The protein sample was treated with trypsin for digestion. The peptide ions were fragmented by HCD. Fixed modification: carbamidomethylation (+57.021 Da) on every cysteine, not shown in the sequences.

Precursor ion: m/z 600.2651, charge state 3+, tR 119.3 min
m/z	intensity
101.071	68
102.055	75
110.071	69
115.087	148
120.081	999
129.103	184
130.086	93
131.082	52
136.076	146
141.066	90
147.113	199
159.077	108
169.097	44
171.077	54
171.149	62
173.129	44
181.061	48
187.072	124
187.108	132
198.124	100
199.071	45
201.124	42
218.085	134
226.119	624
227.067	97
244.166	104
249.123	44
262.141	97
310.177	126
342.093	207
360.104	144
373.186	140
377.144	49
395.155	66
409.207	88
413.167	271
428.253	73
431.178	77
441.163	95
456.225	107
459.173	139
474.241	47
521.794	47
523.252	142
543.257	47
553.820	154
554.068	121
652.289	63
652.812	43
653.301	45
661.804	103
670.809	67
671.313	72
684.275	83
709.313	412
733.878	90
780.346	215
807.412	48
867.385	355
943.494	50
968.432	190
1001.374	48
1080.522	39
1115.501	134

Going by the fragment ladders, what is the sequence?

The uncharged mass of the precursor at m/z 600.2651 (3+) is 1797.773 Da.

Take water plus a proton (19.018) as the start and read the y series from the C-terminus:
y1 147.113: +128.095 = K
y2 262.141: +115.028 = D
y3 409.207: +147.066 = F
y4 523.252: +114.045 = N
y5 652.289: +129.037 = E
y6 709.313: +57.024 = G
y7 780.346: +71.033 = A
y8 867.385: +87.039 = S
y9 968.432: +101.047 = T
y10 1115.501: +147.069 = F
Gap from the last y ion to MH+: 683.28 = a gap, not read here

b ladder from the N-terminus, baseline proton = 1.007:
b? 360.104: +359.097 = a gap, not read here
b? 459.173: +99.069 = V

Joining the ladders at b 459.173 and y 1115.501: 225.11 = possibly P + Q

Putting the steps together: (359.097 Da)V(225.11 Da)FTSAGENFDK. This is not a full sequence.

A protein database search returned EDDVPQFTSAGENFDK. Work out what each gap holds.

Gap 359.097 -> EDD (359.096)
Gap 225.11 -> PQ (225.111)
The peptide's calculated mass is 1797.769 Da.

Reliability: 0.99
Interpreted peaks: y1 147.113 | y2 262.141 | y3 409.207 | y4 523.252 | y5 652.289 | y6 709.313 | y7 780.346 | y8 867.385 | y9 968.432 | y10 1115.501 | y12 2+ 670.809 | b3 360.104 | b4 459.173 | y1-H2O 129.103 | y1-NH3 130.086 | y12-H2O 2+ 661.804 | b2-H2O 227.067 | b3-H2O 342.093 | b4-H2O 441.163 | a1 102.055 | a4 431.178 | internal SA-CO 131.082 | internal SA-H2O 141.066 | internal SA 159.077 | internal GE 187.072 | internal PQ-CO 198.124 | internal PQ 226.119 | internal FT 249.123 | internal PQF 373.186 | internal NFD 377.144 | Imm-Q 101.071 | Imm-F 120.081 | y12 2+ isotope 671.313